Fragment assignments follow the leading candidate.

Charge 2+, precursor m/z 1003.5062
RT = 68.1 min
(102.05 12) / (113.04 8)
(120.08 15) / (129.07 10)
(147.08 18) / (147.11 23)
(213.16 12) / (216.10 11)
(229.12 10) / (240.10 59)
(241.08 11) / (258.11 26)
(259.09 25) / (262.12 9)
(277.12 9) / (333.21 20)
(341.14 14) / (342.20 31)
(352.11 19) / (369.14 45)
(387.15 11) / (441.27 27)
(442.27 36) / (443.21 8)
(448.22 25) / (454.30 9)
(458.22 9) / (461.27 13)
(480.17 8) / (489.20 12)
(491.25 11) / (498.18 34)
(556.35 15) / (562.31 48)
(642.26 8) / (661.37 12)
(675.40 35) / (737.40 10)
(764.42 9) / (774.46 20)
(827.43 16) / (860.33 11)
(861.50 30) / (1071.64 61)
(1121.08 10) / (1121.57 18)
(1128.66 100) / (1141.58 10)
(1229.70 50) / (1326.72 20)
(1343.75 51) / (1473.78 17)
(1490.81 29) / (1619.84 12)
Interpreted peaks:
102.05,a1
120.08,Imm-F
147.11,y1
213.16,int. VL
216.10,int. NT
240.10,b2-H2O
241.08,b2-NH3
258.11,b2
259.09,int. EE
262.12,int. FN
277.12,int. EF
333.21,y3
369.14,b3-H2O
387.15,b3
461.27,y4
498.18,b4-H2O
562.31,y5
675.40,y6
737.40,y14-NH3^2
774.46,y7
860.33,b7-H2O
861.50,y8
1071.64,y10
1128.66,y11
1229.70,y12
1326.72,y13-NH3
1343.75,y13
1473.78,y14-NH3
1490.81,y14
1619.84,y15
Candidate peptides: {"EQEEFNTGPLSVLTQSVK": "firm, 99%"}
Calculated mass: 2005.0004 Da
Error: -1.3 ppm
Cleavages seen: 14 of 17
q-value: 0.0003
Stretches of unproven order: E1-Q2, P9-L10, S16-V17

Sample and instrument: Organism(s): Actinia fragacea. The proteins underwent trypsin digestion. Spectra were acquired on Q Exactive HF.